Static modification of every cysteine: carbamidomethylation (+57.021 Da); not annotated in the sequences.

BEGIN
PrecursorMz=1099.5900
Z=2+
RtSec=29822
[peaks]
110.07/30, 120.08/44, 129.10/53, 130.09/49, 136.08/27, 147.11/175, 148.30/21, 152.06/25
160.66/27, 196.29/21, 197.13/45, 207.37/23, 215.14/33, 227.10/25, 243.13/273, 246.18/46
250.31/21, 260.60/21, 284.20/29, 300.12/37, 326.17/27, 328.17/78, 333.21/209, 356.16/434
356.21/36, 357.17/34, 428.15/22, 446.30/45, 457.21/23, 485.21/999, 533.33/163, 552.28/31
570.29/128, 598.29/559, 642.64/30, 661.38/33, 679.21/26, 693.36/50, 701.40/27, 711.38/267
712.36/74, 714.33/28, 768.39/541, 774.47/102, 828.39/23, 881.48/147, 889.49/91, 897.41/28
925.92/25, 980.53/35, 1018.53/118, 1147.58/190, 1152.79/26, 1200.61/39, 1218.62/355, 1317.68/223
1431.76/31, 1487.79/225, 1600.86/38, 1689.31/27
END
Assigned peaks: 485.21 [b4] | 598.29 [b5] | 768.39 [b7] | 356.16 [b3] | 1218.62 [y11] | 243.13 [int(IE)] | 711.38 [b6] | 1487.79 [y14] | 1317.68 [y12] | 333.21 [y3] | 1147.58 [y10] | 147.11 [y1] | 533.33 [y5] | 881.48 [b8] | 570.29 [a5] | 1018.53 [y9] | 774.47 [y7] | 889.49 [y8] | 328.17 [a3] | 129.10 [y1-18] | 693.36 [b6-18] | 130.09 [y1-17] | 246.18 [y2] | 446.30 [y4] | 1200.61 [y11-18] | 1600.86 [y15] | 980.53 [b9] | 661.38 [y6] | 215.14 [int(IE-28)] | 284.20 [int(IIG)] | 457.21 [a4]
Ranked matches:
- (pyro)-QMIEIIGLVAEEDLQSLSVK, probability 99%
Modifications: cyclisation to pyroglutamate on the N-terminus
Theoretical neutral mass: 2197.1552 Da
Mass error: +4.7 ppm
Backbone bonds with an ion: 17 of 19
Protein: Cilia- and flagella-associated protein 47 (CFAP47, Q6ZTR5)
Location: 488-507

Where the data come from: Organism(s): Homo sapiens. The sample: material: ejaculated spermatozoa. The digestion used trypsin. Fragmentation: HCD.